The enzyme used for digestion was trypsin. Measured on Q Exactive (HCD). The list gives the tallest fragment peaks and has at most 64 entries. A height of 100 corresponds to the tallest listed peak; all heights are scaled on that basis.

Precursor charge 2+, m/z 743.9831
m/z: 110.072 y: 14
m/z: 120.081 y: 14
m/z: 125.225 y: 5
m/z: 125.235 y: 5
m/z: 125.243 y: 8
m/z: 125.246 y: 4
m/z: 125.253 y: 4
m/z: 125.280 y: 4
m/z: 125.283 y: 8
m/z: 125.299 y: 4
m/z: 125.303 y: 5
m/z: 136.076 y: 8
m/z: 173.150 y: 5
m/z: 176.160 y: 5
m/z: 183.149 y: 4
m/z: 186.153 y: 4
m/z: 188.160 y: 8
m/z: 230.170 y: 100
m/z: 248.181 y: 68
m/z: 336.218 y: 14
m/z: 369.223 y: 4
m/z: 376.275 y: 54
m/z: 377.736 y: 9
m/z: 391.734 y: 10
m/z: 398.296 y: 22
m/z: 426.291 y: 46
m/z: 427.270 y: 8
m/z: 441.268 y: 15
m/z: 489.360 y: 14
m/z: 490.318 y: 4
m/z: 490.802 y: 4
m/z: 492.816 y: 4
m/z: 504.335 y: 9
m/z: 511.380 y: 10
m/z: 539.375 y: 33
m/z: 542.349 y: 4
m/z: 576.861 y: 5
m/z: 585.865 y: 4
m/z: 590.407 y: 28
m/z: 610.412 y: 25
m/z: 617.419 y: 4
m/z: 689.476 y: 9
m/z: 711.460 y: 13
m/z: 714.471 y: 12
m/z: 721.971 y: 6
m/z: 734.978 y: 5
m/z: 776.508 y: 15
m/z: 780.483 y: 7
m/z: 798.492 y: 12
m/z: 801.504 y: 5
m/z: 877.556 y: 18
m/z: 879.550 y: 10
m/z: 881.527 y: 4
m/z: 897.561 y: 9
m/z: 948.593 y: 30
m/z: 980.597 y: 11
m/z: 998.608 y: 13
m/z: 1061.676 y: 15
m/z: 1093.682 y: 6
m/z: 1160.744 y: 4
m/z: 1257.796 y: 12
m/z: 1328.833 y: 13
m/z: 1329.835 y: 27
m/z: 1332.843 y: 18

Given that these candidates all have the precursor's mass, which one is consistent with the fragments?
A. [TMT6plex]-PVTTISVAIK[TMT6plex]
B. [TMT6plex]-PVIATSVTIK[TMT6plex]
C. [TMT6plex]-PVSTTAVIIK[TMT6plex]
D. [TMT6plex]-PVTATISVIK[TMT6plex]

The peptide is [TMT6plex]-PVIATSVTIK[TMT6plex] (B). Matched b and y fragment ions: 6 for A, 16 for B, 6 for C and 6 for D.

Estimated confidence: 99%
Peak identities: 230.170 = whole tag; 376.275 = y1; 426.291 = b2; 539.375 = b3; 948.593 = y7; 590.407 = y3; 610.412 = b4; 398.296 = a2; 877.556 = y6; 1061.676 = y8; 776.508 = y5; 489.360 = y2; 711.460 = b5; 998.608 = b8; 798.492 = b6; 980.597 = b8-H2O; 879.550 = b7-H2O; 511.380 = a3; 689.476 = y4; 897.561 = b7; 780.483 = b6-H2O; 1093.682 = b9-H2O; 734.978 = parent-H2O²⁺; 1160.744 = y9